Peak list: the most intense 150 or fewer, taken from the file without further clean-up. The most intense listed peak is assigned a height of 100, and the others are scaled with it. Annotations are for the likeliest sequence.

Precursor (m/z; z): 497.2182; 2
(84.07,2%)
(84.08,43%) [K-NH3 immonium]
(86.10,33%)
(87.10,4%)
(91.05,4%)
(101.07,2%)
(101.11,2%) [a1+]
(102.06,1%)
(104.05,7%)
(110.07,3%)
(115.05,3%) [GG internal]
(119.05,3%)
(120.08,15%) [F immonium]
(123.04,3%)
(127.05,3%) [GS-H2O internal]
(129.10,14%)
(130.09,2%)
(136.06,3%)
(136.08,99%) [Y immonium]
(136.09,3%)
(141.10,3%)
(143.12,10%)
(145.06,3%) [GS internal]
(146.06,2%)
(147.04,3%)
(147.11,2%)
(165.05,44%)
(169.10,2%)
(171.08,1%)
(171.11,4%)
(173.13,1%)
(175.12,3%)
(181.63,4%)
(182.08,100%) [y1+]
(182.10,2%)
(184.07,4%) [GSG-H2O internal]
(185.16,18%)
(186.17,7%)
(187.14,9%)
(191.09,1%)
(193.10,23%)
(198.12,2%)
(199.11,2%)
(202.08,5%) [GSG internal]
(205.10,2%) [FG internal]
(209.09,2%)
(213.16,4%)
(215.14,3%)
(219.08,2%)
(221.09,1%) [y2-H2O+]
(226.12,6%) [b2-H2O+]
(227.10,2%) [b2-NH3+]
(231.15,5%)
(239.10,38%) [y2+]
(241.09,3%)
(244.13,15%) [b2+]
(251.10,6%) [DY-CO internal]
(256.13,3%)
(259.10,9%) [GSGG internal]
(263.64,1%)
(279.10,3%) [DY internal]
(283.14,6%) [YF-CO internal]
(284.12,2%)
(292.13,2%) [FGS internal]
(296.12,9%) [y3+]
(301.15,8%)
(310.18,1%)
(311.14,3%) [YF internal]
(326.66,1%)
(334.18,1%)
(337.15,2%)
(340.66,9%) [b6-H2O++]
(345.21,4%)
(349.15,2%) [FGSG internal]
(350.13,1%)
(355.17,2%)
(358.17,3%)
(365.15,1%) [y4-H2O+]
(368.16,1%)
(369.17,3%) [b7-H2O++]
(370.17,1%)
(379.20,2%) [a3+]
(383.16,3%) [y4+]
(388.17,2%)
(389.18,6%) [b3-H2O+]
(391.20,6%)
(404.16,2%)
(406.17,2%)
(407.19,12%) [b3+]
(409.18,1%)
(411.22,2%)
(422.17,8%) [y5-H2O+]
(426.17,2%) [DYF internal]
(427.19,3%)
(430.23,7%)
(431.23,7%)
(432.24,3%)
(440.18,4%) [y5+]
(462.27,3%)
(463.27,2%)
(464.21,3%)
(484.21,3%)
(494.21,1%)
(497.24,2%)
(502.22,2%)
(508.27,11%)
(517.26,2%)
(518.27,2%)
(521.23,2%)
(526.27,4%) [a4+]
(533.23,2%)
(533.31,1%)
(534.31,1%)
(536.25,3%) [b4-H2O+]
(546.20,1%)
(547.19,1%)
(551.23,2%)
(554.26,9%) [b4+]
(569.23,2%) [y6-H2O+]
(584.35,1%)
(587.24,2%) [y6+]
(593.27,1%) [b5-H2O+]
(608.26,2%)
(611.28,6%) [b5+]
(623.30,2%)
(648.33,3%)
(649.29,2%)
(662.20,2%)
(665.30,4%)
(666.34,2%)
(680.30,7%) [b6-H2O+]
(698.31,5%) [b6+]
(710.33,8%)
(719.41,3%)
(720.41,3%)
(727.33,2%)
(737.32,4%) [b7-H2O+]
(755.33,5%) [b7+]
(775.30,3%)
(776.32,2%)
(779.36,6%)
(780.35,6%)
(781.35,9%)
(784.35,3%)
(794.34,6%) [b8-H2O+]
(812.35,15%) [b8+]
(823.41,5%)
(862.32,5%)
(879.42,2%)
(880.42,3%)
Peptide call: KDYFGSGGY
P(correct): 0.99
PTMs: none; Molecular formula: C46H60N10O15; Precursor error: -2.1 ppm; Matched intensity: 53%; Bonds covered: 7 of 8; Specificity: one end was not made by the enzyme

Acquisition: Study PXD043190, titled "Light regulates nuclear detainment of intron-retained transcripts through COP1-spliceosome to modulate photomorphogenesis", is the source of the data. The sample analysed here came from Arabidopsis thaliana. Recorded for this sample: genotype: DCS2 overexpression (YFP tag); treatment: immunoprecipitation bait DCS2 (YFP tag). Digestion protease: trypsin. MS2 spectra: HCD, acquired on Orbitrap Fusion.